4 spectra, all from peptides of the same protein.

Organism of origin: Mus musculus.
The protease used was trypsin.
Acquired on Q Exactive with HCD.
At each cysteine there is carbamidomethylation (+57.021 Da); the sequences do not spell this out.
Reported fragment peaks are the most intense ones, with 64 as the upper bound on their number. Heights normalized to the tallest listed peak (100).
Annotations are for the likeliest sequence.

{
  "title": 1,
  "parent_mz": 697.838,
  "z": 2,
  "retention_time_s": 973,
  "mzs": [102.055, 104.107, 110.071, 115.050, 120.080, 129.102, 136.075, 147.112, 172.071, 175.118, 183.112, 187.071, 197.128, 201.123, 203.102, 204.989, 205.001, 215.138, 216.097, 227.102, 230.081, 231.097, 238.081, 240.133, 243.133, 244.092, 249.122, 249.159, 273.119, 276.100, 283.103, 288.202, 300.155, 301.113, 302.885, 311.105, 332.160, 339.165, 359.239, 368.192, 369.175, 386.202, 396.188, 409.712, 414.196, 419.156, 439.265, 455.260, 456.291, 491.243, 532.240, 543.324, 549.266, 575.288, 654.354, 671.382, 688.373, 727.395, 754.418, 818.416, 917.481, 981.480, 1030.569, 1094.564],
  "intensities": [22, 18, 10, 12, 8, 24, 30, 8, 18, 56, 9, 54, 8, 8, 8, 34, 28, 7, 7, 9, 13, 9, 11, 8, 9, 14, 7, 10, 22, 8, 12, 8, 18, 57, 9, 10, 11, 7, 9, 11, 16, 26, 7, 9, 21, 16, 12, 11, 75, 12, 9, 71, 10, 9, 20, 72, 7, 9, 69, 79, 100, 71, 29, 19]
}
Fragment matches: [(175.12, "y(1) +R"), (288.20, "y(2) +L"), (359.24, "y(3) +A"), (456.29, "y(4) +P"), (543.32, "y(5) +S"), (671.38, "y(6) +Q"), (818.42, "y(7) +M[Oxidation]"), (409.71, "y(7)++"), (981.48, "y(8) +Y"), (491.24, "y(8)++"), (1094.56, "y(9) +L"), (115.05, "b(2) +GG"), (172.07, "b(3) +G"), (301.11, "b(4) +E"), (414.20, "b(5) +L"), (439.27, "y(4)-NH3"), (654.35, "y(6)-NH3"), (754.42, "y(7)-CH4SO"), (917.48, "y(8)-CH4SO"), (1030.57, "y(9)-CH4SO"), (283.10, "b(4)-H2O"), (396.19, "b(5)-H2O"), (273.12, "a(4)"), (386.20, "a(5)"), (187.07, "int. GE"), (215.14, "int. EL-CO"), (216.10, "int. QS"), (243.13, "int. EL"), (244.09, "int. GGE"), (276.10, "int. M[Oxidation]Q"), (300.16, "int. GEL"), (311.11, "int. YM[Oxidation]"), (102.06, "imm E"), (136.08, "imm Y")]
Top candidate: GGGELYM[Oxidation]QSPALR [firm, 99%]

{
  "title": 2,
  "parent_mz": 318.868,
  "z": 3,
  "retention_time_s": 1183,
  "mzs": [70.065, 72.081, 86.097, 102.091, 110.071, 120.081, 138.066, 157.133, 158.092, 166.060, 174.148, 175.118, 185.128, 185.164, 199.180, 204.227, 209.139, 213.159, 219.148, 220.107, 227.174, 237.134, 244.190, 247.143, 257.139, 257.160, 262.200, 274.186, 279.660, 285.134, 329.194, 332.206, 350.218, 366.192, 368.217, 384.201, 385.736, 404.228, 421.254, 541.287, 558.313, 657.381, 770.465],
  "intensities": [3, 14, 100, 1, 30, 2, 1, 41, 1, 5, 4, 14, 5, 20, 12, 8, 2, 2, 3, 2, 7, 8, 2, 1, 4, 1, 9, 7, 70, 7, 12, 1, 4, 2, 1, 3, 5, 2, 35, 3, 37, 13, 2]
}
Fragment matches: [(175.12, "y(1) +R"), (274.19, "y(2) +V"), (421.25, "y(3) +F"), (558.31, "y(4) +H"), (279.66, "y(4)++"), (657.38, "y(5) +V"), (329.19, "y(5)++"), (770.47, "y(6) +L"), (385.74, "y(6)++"), (185.13, "b(2) +AL"), (158.09, "y(1)-NH3"), (257.16, "y(2)-NH3"), (404.23, "y(3)-NH3"), (541.29, "y(4)-NH3"), (157.13, "a(2)"), (185.16, "int. LV-CO"), (199.18, "int. LL-CO"), (209.14, "int. VH-CO"), (213.16, "int. LV"), (219.15, "int. FV-CO"), (227.17, "int. LL"), (237.13, "int. VH"), (247.14, "int. FV"), (257.14, "int. HF-CO"), (285.13, "int. HF"), (350.22, "int. LVH"), (384.20, "int. VHF"), (72.08, "imm V"), (86.10, "imm L/I"), (110.07, "imm H"), (120.08, "imm F")]
Top candidate: ALLVHFVR [firm, 99%]

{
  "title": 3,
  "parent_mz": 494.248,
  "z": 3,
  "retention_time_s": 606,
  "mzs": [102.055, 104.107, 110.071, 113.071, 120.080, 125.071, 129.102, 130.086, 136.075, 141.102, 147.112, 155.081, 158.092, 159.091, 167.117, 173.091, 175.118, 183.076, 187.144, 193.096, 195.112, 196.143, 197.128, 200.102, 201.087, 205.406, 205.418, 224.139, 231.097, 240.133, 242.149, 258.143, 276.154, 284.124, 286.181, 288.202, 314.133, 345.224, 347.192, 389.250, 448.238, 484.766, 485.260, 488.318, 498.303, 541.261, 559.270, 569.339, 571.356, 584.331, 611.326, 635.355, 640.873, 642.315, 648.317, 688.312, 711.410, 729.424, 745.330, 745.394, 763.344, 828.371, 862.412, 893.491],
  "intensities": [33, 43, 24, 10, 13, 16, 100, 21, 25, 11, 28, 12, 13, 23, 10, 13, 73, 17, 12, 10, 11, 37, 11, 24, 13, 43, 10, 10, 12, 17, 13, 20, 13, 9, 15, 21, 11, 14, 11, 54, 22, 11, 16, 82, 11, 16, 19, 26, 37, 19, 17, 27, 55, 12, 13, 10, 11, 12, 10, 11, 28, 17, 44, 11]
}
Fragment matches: [(175.12, "y(1) +R"), (288.20, "y(2) +L"), (389.25, "y(3) +T"), (488.32, "y(4) +V"), (635.36, "y(5) +M[Oxidation]"), (258.14, "b(2) +KE"), (559.27, "b(5) +EAT"), (688.31, "b(6) +E"), (745.33, "b(7) +G"), (158.09, "y(1)-NH3"), (571.36, "y(5)-CH4SO"), (729.42, "y(7)-CH4SO"), (240.13, "b(2)-H2O"), (541.26, "b(5)-H2O"), (828.37, "b(8)-H2O"), (102.06, "imm E")]
Top candidate: KEEATEGTM[Oxidation]VTLR [firm, 99%]

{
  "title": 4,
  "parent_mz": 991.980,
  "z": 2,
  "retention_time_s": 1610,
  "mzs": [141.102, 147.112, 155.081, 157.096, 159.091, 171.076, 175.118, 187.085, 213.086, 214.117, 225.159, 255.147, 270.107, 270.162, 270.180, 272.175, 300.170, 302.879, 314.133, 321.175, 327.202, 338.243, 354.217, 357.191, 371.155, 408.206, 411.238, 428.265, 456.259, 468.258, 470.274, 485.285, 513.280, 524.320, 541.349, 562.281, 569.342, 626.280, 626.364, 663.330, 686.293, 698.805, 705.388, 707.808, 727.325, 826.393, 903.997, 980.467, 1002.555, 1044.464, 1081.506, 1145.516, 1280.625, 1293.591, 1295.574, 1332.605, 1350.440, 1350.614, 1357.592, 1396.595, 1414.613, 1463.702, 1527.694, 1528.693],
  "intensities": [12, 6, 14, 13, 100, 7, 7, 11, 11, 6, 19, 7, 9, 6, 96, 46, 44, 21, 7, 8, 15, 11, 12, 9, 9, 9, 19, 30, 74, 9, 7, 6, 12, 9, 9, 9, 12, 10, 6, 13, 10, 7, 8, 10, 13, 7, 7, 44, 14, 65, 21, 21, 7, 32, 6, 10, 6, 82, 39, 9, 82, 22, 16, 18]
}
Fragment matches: [(147.11, "y(1) +K"), (321.18, "y(3) +SS"), (408.21, "y(4) +S"), (626.28, "y(6) +M[Oxidation]A"), (727.33, "y(7) +T"), (1044.46, "y(10) +PGY"), (1145.52, "y(11) +T"), (1357.59, "y(13) +PD"), (1414.61, "y(14) +G"), (707.81, "y(14)++"), (1527.69, "y(15) +I"), (157.10, "b(2) +GV"), (270.18, "b(3) +L"), (456.26, "b(4) +W"), (569.34, "b(5) +I"), (626.36, "b(6) +G"), (562.28, "y(6)-CH4SO"), (663.33, "y(7)-CH4SO"), (826.39, "y(8)-CH4SO"), (980.47, "y(10)-CH4SO"), (1081.51, "y(11)-CH4SO"), (1293.59, "y(13)-CH4SO"), (1350.61, "y(14)-CH4SO"), (1396.60, "y(14)-H2O"), (698.81, "y(14)-H2O++"), (1463.70, "y(15)-CH4SO"), (428.27, "a(4)"), (541.35, "a(5)"), (155.08, "int. GP"), (213.09, "int. PD"), (270.11, "int. GPD"), (272.18, "int. LW-CO"), (300.17, "int. LW"), (314.13, "int. PDT"), (357.19, "int. WIG"), (371.16, "int. GPDT"), (470.27, "int. LWIG"), (159.09, "imm W"), (1528.69, "y(15) isotope")]
Top candidate: GVLWIGPDTPGYTM[Oxidation]ASSSK [firm, 99%]

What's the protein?
Obscurin (Obscn, A2AAJ9).